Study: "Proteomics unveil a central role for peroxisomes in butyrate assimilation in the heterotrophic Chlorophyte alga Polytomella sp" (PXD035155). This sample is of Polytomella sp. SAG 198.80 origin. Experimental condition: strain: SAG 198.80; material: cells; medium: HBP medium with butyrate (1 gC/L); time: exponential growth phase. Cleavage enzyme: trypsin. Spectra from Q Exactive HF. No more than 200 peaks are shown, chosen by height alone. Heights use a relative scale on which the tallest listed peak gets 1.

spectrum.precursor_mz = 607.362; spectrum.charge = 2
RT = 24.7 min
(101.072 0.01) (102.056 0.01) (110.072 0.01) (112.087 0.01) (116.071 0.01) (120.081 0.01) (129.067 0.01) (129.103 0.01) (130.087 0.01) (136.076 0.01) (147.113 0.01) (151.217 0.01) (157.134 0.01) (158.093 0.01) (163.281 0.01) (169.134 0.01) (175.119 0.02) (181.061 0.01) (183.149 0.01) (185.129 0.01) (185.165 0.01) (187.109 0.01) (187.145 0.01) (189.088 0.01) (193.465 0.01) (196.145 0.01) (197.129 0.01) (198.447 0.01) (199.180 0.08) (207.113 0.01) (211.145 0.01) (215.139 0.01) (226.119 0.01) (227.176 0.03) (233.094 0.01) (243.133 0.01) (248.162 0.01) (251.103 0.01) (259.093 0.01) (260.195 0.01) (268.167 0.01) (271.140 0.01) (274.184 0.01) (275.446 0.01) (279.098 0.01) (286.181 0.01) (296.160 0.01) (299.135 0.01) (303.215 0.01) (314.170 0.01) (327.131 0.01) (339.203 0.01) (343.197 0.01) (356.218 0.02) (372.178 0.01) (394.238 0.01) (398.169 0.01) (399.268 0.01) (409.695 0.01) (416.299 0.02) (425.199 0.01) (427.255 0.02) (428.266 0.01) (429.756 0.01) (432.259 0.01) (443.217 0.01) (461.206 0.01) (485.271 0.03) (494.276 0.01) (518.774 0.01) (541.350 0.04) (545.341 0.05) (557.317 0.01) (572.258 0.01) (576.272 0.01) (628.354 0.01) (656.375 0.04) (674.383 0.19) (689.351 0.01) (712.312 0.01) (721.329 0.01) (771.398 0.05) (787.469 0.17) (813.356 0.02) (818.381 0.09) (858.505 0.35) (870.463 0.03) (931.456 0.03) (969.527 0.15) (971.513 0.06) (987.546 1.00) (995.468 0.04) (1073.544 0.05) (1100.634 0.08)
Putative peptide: ALEILELEKR (98%)
Elemental formula: C54H96N14O17 | Calculated mass: 1212.7078 Da | Share of listed intensity explained: 18% | Cleavages seen: 8 of 9 | Protein match: Uncharacterized protein (PPAR00522_LOCUS11778, A0A7S0V2L8) | Position in protein: 439-448 | Residues the ladder does not order: A1-L2
Identified fragments: {"175.119": "y1", "303.215": "y2", "432.259": "y3", "545.341": "y4", "674.383": "y5", "787.469": "y6", "394.238": "y6(2+)", "185.129": "b2", "314.170": "b3", "427.255": "b4", "158.093": "y1-NH3", "656.375": "y5-H2O", "296.160": "b3-H2O", "157.134": "a2", "102.056": "E immonium", "112.087": "R-NH3 immonium"}